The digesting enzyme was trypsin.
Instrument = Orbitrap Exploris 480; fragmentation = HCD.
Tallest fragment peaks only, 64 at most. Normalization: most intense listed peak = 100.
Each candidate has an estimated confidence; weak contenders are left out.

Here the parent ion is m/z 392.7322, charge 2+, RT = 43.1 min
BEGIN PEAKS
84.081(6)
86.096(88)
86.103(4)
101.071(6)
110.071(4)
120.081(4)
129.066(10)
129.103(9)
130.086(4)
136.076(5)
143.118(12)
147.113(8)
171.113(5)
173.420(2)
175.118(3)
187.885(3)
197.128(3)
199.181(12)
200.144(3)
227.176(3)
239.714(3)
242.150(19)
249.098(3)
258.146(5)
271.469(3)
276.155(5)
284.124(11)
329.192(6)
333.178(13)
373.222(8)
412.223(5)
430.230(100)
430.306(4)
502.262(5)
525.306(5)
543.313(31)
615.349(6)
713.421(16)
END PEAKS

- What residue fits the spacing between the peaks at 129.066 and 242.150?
  Gap 113.084: leucine or isoleucine (L/I), residue mass 113.084.

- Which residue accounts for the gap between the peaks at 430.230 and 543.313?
  The peaks are 113.083 apart, matching leucine or isoleucine (L/I) with residue mass 113.084.

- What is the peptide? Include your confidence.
  AGIIPGEK (high, 99%)

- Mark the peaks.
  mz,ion
430.230,y4
86.096,Imm-L/I
543.313,y5
242.150,b3
713.421,y7
333.178,y3
143.118,internal GI-CO
199.181,internal II-CO
284.124,internal PGE
129.066,b2
129.103,y1-H2O
147.113,y1
101.071,a2
84.081,Imm-K-NH3
171.113,internal GI
258.146,y2-H2O
276.155,y2
525.306,y5-H2O
412.223,y4-H2O
130.086,y1-NH3
227.176,internal II

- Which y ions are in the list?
  y1, y2, y3, y4, y5 and y7.

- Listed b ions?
  b2 and b3.